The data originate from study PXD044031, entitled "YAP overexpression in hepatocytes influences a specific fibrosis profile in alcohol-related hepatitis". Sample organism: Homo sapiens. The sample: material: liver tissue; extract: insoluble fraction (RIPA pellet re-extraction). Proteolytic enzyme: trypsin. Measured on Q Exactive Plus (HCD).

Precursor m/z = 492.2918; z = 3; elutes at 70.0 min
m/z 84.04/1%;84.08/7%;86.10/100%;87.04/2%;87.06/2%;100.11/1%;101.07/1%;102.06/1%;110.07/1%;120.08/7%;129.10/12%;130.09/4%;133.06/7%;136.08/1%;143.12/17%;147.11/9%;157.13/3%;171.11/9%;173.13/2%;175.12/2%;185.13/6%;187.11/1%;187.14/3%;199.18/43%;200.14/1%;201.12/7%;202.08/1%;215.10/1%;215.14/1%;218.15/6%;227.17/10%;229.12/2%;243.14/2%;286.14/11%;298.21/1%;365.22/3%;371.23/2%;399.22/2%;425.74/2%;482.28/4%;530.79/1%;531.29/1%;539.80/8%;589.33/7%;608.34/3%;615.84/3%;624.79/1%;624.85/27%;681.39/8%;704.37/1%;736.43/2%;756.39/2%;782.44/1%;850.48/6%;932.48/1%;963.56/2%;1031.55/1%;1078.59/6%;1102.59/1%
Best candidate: IIAVDINKDKFAK, probability 99%
Modifications: none | Elemental formula: C68H115N17O19 | Monoisotopic mass: 1473.8555 Da | Share of listed intensity explained: 90% | Bonds covered: 11 of 12 | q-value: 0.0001 | Order not fixed by the main ion series: D9-K10
Fragment matches:
mz,ion
84.08,K-NH3 immonium
86.10,L/I immonium
87.06,N immonium
120.08,F immonium
129.10,y1-H2O
130.09,y1-NH3
143.12,internal-AV-CO
147.11,y1
157.13,internal-IA-CO
171.11,internal-AV
185.13,internal-IA
187.11,internal-VD-CO
199.18,a2
200.14,y2-H2O
201.12,y2-NH3
215.10,internal-VD
218.15,y2
227.17,b2
229.12,internal-DI
243.14,internal-NK
286.14,internal-AVD
298.21,b3
365.22,y3
399.22,internal-IAVD
425.74,y7^2+
482.28,y8^2+
530.79,y9-H2O^2+
531.29,y9-NH3^2+
539.80,y9^2+
589.33,y10^2+
608.34,y5
615.84,y11-H2O^2+
624.85,y11^2+
681.39,y12^2+
736.43,y6
850.48,y7
963.56,y8
1078.59,y9